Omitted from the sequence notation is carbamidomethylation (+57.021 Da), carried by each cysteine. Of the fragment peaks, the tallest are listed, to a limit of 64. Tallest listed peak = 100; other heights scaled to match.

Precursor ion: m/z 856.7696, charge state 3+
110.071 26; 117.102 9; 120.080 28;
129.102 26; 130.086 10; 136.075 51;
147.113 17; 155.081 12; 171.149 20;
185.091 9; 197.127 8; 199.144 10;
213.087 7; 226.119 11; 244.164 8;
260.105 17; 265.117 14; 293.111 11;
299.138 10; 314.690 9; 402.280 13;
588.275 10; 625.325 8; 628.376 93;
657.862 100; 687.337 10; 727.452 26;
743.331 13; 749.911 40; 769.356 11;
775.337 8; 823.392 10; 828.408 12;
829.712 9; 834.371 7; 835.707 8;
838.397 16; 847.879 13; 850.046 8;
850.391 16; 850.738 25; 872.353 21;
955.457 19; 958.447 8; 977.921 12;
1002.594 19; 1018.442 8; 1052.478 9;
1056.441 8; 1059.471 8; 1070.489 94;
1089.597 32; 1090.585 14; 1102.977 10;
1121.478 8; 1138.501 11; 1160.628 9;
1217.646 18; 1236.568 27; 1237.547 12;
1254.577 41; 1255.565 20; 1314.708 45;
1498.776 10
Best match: VVTTHSSGWDPSPGASFQVPEVRK (prob. 99%)
PTMs: none | Formula: C114H174N32O36 | Monoisotopic mass: 2567.2769 Da | Precursor mass error: +3.9 ppm | Backbone bonds with an ion: 12 of 23 | Protein match: MAP6 domain-containing protein 1 (Map6d1, Q14BB9) | Protein positions: 149-172 | Protein's organism: Mus musculus | Measured neutral mass: 2567.287 Da
Peak identities:
| m/z | ion |
|---|---|
| 147.113 | y1 |
| 402.280 | y3 |
| 628.376 | y5 |
| 314.690 | y5++ |
| 727.452 | y6 |
| 1089.597 | y9 |
| 1160.628 | y10 |
| 1217.646 | y11 |
| 1314.708 | y12 |
| 657.862 | y12++ |
| 1498.776 | y14 |
| 749.911 | y14++ |
| 199.144 | b2 |
| 625.325 | b6 |
| 955.457 | b9 |
| 1070.489 | b10 |
| 1254.577 | b12 |
| 129.102 | y1-H2O |
| 130.086 | y1-NH3 |
| 1052.478 | b10-H2O |
| 1236.568 | b12-H2O |
| 171.149 | a2 |
| 155.081 | PG internal |
| 185.091 | PS internal |
| 197.127 | VP internal |
| 213.087 | DP internal |
| 226.119 | PGA internal |
| 588.275 | PGASFQ internal |
| 110.071 | Imm-H |
| 120.080 | Imm-F |

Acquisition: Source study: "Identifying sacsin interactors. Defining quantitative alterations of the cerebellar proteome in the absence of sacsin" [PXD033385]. Species listed for the study: Homo sapiens and Mus musculus. Recorded for this sample: strain: C57BL/6; material: cerebellum; genotype: Sacs knockout; extract: whole tissue lysate (8 M urea); method: Orbitrap Exploris 480. Digested with trypsin. Fragmented by HCD.